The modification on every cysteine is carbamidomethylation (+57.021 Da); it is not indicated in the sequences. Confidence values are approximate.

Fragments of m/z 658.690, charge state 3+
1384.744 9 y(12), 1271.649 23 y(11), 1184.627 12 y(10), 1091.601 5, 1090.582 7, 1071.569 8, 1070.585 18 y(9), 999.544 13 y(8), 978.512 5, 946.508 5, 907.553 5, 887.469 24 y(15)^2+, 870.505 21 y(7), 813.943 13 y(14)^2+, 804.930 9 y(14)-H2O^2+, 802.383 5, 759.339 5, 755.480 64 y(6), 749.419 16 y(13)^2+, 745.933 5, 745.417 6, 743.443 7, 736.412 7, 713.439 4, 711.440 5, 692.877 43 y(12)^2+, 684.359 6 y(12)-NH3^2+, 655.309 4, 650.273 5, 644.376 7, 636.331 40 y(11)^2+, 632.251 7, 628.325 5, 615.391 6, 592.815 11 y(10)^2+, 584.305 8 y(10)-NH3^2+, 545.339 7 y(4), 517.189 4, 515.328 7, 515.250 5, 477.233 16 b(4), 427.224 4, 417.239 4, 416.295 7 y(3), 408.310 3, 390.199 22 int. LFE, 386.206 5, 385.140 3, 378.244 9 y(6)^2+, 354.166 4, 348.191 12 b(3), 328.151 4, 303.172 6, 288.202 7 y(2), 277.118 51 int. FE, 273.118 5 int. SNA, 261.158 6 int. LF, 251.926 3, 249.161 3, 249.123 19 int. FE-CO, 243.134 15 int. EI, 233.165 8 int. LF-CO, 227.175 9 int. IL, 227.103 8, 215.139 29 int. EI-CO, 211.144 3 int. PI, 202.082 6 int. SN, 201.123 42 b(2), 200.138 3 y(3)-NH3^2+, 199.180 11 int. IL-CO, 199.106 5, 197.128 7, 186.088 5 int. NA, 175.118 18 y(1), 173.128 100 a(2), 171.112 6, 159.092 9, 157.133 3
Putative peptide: SLFEILSNAEDPIEKLR
Match probability: 99%
Matched intensity: 78%
Bonds covered: 14 of 16
Protein's organism: Aquifex aeolicus
Neutral mass: 1973.048 Da
Order not shown by the fragments: S1-L2, P12-I13

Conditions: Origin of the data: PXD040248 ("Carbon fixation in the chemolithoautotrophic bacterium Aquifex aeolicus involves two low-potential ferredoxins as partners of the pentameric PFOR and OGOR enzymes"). Sample species: Aquifex aeolicus. Sample details: strain: VF5; material: cells; medium: SME mineral medium with H2/CO2 and thiosulfate; time: late exponential phase; extract: soluble fraction. The digestion used trypsin. Mass spectrometer: Q Exactive. Fragmentation method: HCD.